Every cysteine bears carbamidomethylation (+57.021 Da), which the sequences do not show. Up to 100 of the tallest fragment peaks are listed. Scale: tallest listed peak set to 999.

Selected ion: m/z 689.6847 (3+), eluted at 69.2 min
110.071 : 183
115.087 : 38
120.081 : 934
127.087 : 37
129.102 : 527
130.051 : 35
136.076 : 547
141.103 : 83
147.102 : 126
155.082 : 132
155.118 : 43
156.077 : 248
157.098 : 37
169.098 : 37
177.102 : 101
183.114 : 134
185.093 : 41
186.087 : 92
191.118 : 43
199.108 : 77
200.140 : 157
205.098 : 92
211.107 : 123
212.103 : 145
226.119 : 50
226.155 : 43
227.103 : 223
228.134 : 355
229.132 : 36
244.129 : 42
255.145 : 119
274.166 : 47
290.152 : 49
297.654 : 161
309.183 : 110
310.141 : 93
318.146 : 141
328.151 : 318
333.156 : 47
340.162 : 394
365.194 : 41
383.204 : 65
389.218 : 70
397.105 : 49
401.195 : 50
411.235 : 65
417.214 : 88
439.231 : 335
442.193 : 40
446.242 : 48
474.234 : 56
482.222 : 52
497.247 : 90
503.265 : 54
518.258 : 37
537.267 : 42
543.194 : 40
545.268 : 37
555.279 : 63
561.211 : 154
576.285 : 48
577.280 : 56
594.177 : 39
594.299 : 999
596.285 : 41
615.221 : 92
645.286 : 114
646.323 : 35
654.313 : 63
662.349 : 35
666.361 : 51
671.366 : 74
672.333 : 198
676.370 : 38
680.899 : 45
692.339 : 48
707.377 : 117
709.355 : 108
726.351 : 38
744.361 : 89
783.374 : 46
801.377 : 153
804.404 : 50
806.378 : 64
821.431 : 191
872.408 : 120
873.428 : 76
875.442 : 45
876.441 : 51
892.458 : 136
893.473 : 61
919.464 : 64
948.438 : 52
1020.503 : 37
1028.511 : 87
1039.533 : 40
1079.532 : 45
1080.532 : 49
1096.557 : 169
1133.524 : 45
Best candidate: INPETPGYVGFANLPNQVH
Reliability: 99%
PTMs: none; Formula: C94H139N25O28; Monoisotopic mass: 2066.0221 Da; Matched intensity: 74%; Bond coverage: 14 of 18; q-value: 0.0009; Measured neutral mass: 2066.032 Da
Peaks accounted for: y_1 156.077 | y_2 255.145 | y_3 383.204 | y_4 497.247 | y_5 594.299 | y_5²⁺ 297.654 | y_6 707.377 | y_7 821.431 | y_8 892.458 | y_9 1039.533 | y_10 1096.557 | b_2 228.134 | b_5 555.279 | b_7 709.355 | b_8 872.408 | b_10 1028.511 | y_3-H2O 365.194 | y_5-NH3 577.280 | y_7-NH3 804.404 | y_8-NH3 875.442 | y_10-NH3 1079.532 | b_2-NH3 211.107 | b_5-H2O 537.267 | a_2 200.140 | internal PG-CO 127.087 | internal VG-CO 129.102 | internal PG 155.082 | internal VG 157.098 | internal GF-CO 177.102 | internal AN 186.087 | internal TP 199.108 | internal GF 205.098 | internal NP 212.103 | internal PE 227.103 | internal PET-H2O 310.141 | internal PGY 318.146 | internal PET 328.151 | internal FAN 333.156 | internal PNQ 340.162 | internal PGYV 417.214 | internal NLPN 439.231 | internal NPET 442.193 | internal FANL 446.242 | internal PGYVG 474.234 | internal PETPG 482.222 | internal PETPGY 645.286 | H immonium 110.071 | F immonium 120.081 | Y immonium 136.076 | y_8-NH3 13C 876.441 | y_10-NH3 13C 1080.532

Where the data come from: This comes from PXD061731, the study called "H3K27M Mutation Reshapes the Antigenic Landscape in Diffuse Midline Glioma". The sample is from Homo sapiens. Sample details: strain: BT245; material: cells; genotype: H3K27M knockout (mutant H3F3A allele disrupted); health: diffuse midline glioma, H3K27-altered; treatment: untreated; medium: tumour stem medium; extract: HLA class I immunoprecipitation (W6/32). Undigested sample; no protease applied. The instrument was Orbitrap Exploris 480, and the fragmentation method was HCD.